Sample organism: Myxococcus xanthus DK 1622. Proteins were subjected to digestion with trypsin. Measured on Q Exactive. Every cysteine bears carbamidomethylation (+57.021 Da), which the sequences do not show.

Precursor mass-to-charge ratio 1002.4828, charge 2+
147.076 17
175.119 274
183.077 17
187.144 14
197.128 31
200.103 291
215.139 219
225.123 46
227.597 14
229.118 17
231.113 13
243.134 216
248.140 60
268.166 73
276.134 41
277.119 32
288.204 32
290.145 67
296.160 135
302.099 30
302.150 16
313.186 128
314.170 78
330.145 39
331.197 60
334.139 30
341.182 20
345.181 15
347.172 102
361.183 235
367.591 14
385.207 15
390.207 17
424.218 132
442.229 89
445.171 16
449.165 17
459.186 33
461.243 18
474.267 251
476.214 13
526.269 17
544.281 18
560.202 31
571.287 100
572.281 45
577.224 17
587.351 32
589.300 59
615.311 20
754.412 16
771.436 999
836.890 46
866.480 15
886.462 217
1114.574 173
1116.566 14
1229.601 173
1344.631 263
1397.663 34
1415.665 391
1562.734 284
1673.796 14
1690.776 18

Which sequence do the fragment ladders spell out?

The 2+ precursor at m/z 1002.4828 corresponds to a neutral mass of 2002.951 Da.

With water plus a proton (19.018) as the starting point, the y ladder from the C-terminus reads:
y1 175.119: +156.101 = R
y2 290.145: +115.026 = D
y3 361.183: +71.038 = A
y4 474.267: +113.084 = L/I
y5 587.351: +113.084 = L/I
y7 771.436: +184.085 = possibly P + S (order not shown)
y8 886.462: +115.026 = D
y10 1114.574: +228.112 = possibly D + L/I, or E + V, or M + P (order not shown)
y11 1229.601: +115.027 = D
y12 1344.631: +115.030 = possibly D
y13 1415.665: +71.034 = A
y14 1562.734: +147.069 = F
Difference between MH+ and the last y ion: 441.22 = an unassigned stretch

b series, read from the N-terminus, beginning at a proton (1.007):
b2 243.134: +242.127 = possibly E + L/I, or K + N (order not shown)
b3 314.170: +71.036 = A
b4 442.229: +128.059 = Q
b5 589.300: +147.071 = F

Result: {242.127}AQFA{115.030}D{228.112}D{184.085}LLADR, incomplete where a mass is shown. I and L are not distinguished.

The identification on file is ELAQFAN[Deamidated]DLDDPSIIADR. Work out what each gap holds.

Gap 242.127 -> EL (242.127)
Gap 115.030 -> N[Deamidated] (115.027)
Gap 228.112 -> LD (228.111)
Gap 184.085 -> PS (184.085)
The whole peptide comes to 2002.948 Da, against 2002.951 measured.

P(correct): 99%
Assigned peaks: 175.119: y1 | 200.103: internal-AQ | 215.139: a2 | 225.123: b2-H2O | 229.118: internal-DL | 243.134: b2 | 248.140: internal-QF-CO | 276.134: internal-QF | 290.145: y2 | 296.160: b3-H2O | 302.099: internal-AN[Deamidated]D | 313.186: internal-LAQ | 314.170: b3 | 334.139: internal-FAN[Deamidated] | 347.172: internal-AQF | 361.183: y3 | 424.218: b4-H2O | 442.229: b4 | 449.165: internal-FAN[Deamidated]D | 474.267: y4 | 571.287: b5-H2O | 587.351: y5 | 589.300: b5 | 754.412: y7-NH3 | 771.436: y7 | 836.890: y15-H2O 2+ | 886.462: y8 | 1114.574: y10 | 1229.601: y11 | 1344.631: y12 | 1397.663: y13-H2O | 1415.665: y13 | 1562.734: y14